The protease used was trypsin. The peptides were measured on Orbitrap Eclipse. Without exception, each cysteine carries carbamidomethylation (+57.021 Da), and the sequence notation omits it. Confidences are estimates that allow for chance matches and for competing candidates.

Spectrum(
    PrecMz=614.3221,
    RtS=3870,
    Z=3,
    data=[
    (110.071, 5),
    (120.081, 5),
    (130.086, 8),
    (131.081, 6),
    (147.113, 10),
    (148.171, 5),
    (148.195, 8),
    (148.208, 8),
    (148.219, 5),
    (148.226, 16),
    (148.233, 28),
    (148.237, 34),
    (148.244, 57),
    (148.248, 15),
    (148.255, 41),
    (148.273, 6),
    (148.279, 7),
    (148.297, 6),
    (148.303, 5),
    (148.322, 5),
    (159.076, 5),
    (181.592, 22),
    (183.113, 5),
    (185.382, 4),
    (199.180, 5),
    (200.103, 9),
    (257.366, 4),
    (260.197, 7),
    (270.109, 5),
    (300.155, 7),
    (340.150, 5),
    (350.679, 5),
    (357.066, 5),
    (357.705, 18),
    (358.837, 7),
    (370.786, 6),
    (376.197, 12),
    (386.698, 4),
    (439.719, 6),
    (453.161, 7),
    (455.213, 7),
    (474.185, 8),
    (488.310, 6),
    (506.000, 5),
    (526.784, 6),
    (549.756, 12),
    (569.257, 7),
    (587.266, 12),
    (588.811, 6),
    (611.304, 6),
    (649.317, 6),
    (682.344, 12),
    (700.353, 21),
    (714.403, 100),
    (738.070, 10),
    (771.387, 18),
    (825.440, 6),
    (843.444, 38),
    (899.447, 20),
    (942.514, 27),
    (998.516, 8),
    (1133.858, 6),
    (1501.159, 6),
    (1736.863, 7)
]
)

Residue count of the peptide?
It has 17 residues.

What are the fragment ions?
714.403 y6 | 843.444 y7 | 942.514 y8 | 700.353 b7 | 899.447 b9 | 357.705 y6 2+ | 771.387 b8 | 682.344 b7-H2O | 587.266 b6 | 147.113 y1 | 200.103 int AQ | 998.516 b10 | 474.185 b5 | 130.086 y1-NH3 | 260.197 y2 | 455.213 int VEPE | 569.257 b6-H2O | 300.155 int GEL | 131.081 a2 | 488.310 y4 | 526.784 y9-H2O 2+ | 825.440 y7-H2O | 159.076 b2 | 270.109 b3-H2O

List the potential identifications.
ASEGELLAQVEPEDLIK
Reliability: secure